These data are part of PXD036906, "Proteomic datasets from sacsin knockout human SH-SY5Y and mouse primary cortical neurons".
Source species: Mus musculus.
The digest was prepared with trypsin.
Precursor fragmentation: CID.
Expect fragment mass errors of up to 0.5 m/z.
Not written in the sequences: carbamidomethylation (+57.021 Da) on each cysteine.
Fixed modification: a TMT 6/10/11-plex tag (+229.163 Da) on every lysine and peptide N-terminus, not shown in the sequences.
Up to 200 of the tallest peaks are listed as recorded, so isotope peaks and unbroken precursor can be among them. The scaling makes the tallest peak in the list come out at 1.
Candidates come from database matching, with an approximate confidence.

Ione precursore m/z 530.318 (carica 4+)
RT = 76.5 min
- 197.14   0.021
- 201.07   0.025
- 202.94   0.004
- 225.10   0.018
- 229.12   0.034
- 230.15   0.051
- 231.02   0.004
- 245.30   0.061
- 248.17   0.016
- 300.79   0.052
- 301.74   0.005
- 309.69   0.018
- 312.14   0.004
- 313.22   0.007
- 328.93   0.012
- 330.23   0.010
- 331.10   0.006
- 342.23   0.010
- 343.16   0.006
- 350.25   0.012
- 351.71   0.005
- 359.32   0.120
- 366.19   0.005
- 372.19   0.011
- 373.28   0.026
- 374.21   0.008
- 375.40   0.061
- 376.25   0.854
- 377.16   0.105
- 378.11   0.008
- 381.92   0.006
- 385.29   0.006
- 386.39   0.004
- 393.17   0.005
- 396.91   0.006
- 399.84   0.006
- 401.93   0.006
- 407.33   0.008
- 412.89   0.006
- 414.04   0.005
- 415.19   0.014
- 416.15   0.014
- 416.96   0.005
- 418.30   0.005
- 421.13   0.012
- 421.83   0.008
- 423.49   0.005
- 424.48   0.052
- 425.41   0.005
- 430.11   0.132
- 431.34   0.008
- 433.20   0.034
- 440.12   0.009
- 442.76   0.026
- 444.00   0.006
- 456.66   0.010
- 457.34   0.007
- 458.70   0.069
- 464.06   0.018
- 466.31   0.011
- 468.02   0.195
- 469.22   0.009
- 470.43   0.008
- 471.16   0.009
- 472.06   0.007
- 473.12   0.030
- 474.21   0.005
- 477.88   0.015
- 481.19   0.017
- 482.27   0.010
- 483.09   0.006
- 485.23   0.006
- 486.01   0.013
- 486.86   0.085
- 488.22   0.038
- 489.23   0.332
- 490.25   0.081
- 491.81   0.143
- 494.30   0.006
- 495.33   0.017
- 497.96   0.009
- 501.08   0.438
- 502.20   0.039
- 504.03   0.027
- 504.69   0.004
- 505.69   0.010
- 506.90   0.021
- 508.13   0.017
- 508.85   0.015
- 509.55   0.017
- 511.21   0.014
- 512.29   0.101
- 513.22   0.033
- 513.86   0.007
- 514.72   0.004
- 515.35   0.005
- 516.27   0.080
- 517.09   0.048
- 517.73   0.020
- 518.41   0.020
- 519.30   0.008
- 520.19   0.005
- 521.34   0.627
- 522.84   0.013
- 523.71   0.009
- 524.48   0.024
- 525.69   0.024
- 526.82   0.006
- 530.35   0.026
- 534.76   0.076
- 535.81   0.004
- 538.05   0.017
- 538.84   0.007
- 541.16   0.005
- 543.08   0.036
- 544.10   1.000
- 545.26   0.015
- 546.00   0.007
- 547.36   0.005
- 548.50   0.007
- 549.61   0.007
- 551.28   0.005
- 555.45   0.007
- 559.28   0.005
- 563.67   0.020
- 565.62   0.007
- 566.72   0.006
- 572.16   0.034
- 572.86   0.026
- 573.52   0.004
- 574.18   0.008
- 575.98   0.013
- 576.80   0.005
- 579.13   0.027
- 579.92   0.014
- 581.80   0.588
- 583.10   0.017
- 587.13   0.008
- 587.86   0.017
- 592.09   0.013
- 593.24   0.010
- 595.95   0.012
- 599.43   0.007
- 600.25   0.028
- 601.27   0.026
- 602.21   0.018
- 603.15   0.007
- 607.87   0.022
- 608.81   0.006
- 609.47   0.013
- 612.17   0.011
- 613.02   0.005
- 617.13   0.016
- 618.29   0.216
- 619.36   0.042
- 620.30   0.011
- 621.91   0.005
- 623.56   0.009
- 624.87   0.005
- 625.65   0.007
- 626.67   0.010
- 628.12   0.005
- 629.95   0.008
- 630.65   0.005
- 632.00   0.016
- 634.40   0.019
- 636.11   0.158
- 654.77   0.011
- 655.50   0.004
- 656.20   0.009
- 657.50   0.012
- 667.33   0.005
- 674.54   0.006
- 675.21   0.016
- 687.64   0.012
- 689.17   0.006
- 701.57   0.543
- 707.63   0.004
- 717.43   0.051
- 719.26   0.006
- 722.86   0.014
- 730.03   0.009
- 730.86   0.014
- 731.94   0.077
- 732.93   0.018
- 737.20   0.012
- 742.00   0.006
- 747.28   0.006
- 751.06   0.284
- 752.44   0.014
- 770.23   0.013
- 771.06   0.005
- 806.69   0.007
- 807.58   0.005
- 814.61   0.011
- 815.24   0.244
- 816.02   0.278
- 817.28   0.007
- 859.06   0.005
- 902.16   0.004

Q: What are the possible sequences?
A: AELINIHHLMVELK [firm]

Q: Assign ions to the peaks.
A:
- 376.25: y1
- 489.23: y2
- 717.43: y4
- 359.32: y4^2
- 731.94: y10^2
- 430.11: b2
- 636.11: b9^2
- 701.57: b10^2
- 468.02: b10^3
- 751.06: b11^2
- 501.08: b11^3
- 815.24: b12^2
- 544.10: b12^3
- 581.80: b13^3
- 600.25: y3-H2O
- 618.29: y3 or y8^2
- 377.16: y1 13C
- 490.25: y2 13C

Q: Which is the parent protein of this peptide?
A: Vacuolar protein sorting-associated protein 52 homolog (Vps52, Q8C754), residues 704 to 717.

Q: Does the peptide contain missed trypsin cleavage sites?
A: Missed cleavages: none.

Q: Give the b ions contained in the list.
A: b2, b9, b10, b11, b12 and b13.

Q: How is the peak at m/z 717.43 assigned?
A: m/z: 717.43 | Ion: y4 | Description: the last 4 residues (VELK), charge 1+